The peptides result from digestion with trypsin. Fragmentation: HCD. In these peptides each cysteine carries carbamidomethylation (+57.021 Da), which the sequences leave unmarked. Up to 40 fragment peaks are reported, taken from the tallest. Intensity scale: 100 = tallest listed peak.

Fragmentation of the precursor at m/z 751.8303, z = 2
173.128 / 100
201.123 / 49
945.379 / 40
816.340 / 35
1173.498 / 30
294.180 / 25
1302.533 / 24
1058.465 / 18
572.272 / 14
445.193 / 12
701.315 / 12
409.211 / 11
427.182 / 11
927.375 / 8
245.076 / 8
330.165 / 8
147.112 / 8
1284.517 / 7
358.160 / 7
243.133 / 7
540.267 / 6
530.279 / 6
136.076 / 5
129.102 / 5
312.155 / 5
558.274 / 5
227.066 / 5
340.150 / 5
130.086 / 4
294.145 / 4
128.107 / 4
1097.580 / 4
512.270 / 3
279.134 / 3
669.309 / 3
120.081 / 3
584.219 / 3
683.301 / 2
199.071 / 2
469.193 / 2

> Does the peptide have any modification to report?
Yes, list deamidation on Q6.

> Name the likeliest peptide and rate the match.
SLEDLQ[+0.9840]DEYDFK
How sure: high

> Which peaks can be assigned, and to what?
imm. F 120.081
y1-18 129.102
y1-17 130.086
imm. Y 136.076
y1 147.112
a2 173.128
b2 201.123
int(ED-18) 227.066
int(LE) 243.133
int(ED) 245.076
y2 294.180
b3-18 312.155
b3 330.165
int(LED-18) 340.150
int(LED) 358.160
y3 409.211
b4-18 427.182
b4 445.193
a5 530.279
b5-18 540.267
b5 558.274
y4 572.272
b6-18 669.309
y5-18 683.301
y5 701.315
y6 816.340
y7-18 927.375
y7 945.379
y8 1058.465
y9 1173.498
y10-18 1284.517
y10 1302.533

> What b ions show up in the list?
b2, b3, b4 and b5.

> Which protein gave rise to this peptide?
Signal transducer and activator of transcription 1-alpha/beta (STAT1, P42224), residues 162 to 173.